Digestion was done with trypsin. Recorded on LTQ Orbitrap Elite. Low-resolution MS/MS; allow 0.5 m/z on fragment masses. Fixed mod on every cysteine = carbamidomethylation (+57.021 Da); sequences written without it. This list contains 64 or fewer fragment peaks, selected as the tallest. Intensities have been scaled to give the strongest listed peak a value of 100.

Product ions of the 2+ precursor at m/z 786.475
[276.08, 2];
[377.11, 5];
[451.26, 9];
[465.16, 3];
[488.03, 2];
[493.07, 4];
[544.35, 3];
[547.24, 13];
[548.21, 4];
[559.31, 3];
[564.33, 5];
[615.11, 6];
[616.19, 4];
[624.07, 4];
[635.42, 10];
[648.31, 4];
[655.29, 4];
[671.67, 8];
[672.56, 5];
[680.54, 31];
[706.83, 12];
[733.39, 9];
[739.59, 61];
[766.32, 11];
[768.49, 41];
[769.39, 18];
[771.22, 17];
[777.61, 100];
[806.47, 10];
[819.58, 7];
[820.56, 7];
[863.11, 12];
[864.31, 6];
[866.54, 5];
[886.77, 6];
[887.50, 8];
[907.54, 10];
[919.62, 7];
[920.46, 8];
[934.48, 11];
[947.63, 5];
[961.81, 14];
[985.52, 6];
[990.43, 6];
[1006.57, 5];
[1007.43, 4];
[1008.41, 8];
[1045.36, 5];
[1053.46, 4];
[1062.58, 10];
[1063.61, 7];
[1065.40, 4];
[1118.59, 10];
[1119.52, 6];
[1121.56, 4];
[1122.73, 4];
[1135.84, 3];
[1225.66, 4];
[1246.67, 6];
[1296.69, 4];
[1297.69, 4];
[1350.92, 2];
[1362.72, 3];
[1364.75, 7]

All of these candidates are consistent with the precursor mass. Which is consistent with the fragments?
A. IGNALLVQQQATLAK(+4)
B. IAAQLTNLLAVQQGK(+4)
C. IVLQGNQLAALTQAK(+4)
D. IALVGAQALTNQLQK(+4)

C, namely IVLQGNQLAALTQAK(+4). Tally of matched b and y ions: 4 for A, 2 for B, 14 for C and 2 for D.

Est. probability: 99%
Assignments:
m/z 451.26: y4+
m/z 547.24: y5-NH3+
m/z 548.21: y5-NH3+ 13C
m/z 564.33: y5+
m/z 635.42: y6+
m/z 680.54: y13++
m/z 777.61: precursor-H2O++
m/z 819.58: y8+
m/z 866.54: b8+
m/z 919.62: b9-H2O+
m/z 920.46: b9-NH3+
m/z 947.63: y9+
m/z 1118.59: y11+
m/z 1119.52: y11+ 13C
m/z 1121.56: b11+
m/z 1246.67: y12+